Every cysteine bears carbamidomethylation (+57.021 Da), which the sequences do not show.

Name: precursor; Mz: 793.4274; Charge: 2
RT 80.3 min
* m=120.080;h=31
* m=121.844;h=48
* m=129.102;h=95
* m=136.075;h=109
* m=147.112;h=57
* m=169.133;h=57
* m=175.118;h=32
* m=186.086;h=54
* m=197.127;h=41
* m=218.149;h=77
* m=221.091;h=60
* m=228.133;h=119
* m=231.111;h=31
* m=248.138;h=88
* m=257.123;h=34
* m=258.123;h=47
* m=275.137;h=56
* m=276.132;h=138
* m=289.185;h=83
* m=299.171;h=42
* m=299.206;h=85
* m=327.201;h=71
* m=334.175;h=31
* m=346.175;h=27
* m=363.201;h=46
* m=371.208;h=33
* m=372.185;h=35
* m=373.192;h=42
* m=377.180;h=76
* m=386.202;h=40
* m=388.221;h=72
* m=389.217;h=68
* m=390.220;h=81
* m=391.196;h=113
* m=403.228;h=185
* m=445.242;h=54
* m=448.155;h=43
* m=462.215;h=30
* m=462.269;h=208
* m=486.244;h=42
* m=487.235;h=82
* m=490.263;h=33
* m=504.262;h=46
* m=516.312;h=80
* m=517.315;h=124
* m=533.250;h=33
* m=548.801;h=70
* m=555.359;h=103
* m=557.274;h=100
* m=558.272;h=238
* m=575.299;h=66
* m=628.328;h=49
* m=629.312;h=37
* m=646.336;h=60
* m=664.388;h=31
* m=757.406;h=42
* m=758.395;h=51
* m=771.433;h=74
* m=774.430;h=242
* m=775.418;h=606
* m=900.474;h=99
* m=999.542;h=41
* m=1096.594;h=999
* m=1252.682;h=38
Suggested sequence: YGLGVPVESEPIVAR
Match confidence: high, 99%
Mods: none
Formula: C72H116N18O22
Theoretical neutral mass: 1584.8512 Da
Mass error: -6.9 ppm
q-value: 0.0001
Source protein: Titin (Ttn, A2ASS6)
Residues: 31009-31023
Organism: Mus musculus
Residues the ladder does not order: Y1-G2, S9-E10, P11-A14
Peaks accounted for: 175.118 (y1); 555.359 (y5); 771.433 (y7); 900.474 (y8); 999.542 (y9); 1096.594 (y10); 548.801 (y10++); 1252.682 (y12); 221.091 (b2); 334.175 (b3); 391.196 (b4); 490.263 (b5); 363.201 (a4); 462.269 (a5); 228.133 (GLG internal); 327.201 (GLGV internal); 136.075 (immonium Y)

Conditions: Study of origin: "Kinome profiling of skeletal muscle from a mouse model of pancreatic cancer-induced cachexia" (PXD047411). Source species: Mus musculus. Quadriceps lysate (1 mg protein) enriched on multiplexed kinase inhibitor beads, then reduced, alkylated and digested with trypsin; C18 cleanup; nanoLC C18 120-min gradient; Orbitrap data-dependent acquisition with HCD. Sample details: strain: C57BL/6J; material: quadriceps muscle; extract: multiplexed kinase inhibitor bead enrichment. Digestion: trypsin. Mass spectrometer: Q Exactive HF. Fragmentation method: HCD.